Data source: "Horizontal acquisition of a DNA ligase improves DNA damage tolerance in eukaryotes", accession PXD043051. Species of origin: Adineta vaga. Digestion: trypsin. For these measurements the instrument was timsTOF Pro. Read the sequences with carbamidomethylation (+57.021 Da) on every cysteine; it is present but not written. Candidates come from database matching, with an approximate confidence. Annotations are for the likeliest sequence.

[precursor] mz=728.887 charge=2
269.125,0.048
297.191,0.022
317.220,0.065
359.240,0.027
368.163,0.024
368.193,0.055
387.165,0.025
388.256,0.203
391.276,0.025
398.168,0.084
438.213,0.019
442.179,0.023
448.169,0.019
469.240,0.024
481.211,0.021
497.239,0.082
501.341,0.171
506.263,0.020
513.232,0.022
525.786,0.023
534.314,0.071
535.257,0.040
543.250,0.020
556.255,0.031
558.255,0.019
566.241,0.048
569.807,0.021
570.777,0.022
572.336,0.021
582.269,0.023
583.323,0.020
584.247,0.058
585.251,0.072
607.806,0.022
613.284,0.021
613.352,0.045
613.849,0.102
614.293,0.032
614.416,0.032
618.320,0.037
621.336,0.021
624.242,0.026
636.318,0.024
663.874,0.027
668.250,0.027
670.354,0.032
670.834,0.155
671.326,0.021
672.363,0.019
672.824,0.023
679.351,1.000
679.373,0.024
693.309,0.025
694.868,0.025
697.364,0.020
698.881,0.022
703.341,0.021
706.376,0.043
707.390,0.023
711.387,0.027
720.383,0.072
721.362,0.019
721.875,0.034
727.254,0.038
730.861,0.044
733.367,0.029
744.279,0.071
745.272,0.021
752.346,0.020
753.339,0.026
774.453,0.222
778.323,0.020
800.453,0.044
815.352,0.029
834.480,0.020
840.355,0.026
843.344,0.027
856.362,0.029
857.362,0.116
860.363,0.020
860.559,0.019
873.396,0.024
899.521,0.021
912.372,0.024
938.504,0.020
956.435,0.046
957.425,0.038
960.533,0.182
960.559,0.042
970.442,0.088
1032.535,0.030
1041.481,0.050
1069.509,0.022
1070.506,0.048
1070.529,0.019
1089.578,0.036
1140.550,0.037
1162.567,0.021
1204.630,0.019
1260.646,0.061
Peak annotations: PGN internal 269.125; y3 317.220; b4 368.193; y4 388.256; PGNE internal 398.168; a5 469.240; b5 497.239; y5 501.341; PGNEW internal 584.247; y6 614.416; y12-H2O^2+ 670.354; y12-NH3^2+ 670.834; y12^2+ 679.351; PGNEWC internal 744.279; y7 774.453; a7 815.352; b7 843.344; b8 956.435; y8 960.533; b9 1069.509; y9 1089.578; b10 1140.550; y11 1260.646
Candidate peptides:
1. VPGNEWCILALGK: confident
PTMs: only the fixed ones
Monoisotopic mass: 1455.7544 Da
Backbone bonds with an ion: 9 of 12
Observed mass: 1455.759 Da
Order taken from the database: G3-N4, L11-K13